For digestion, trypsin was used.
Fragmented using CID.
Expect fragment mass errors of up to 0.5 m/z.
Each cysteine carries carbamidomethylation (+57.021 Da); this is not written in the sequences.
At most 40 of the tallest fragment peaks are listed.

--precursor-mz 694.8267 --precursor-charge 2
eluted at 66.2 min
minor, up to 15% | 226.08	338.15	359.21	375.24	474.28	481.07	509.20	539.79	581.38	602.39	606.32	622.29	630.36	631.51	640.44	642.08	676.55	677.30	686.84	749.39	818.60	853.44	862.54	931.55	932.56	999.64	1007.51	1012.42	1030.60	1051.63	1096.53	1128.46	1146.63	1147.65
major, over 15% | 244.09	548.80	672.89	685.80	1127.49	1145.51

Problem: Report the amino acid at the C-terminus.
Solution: Lysine, symbol K.

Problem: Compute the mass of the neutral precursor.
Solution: Multiplying (m/z − 1.00728) by 2 gives a neutral mass of 1387.639 Da.

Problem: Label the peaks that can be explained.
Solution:
  244.09 y2 +PK
  359.21 y3 +D
  474.28 y4 +D
  749.39 y6 +FQ
  375.24 y6^2
  862.54 y7 +L
  999.64 y8 +H
  1096.53 y9 +P
  548.80 y9^2
  630.36 y10^2 +Y
  640.44 b5
  1030.60 b8 +FQD
  1145.51 b9 +D
  226.08 y2-18
  622.29 b5-18
  1012.42 b8-18
  1127.49 b9-18
  685.80 p-18^2
  1146.63 b9 13C

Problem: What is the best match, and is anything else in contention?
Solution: EYPHLFQDDPK
P(correct): 99%

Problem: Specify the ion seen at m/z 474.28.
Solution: The ion observed at m/z 474.28 is y4. It represents the last 4 residues (DDPK), charge 1+.

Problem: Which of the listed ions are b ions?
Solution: b5, b8 and b9.

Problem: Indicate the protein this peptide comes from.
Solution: Lactate utilization protein A (lutA, O07020), residues 85 to 95.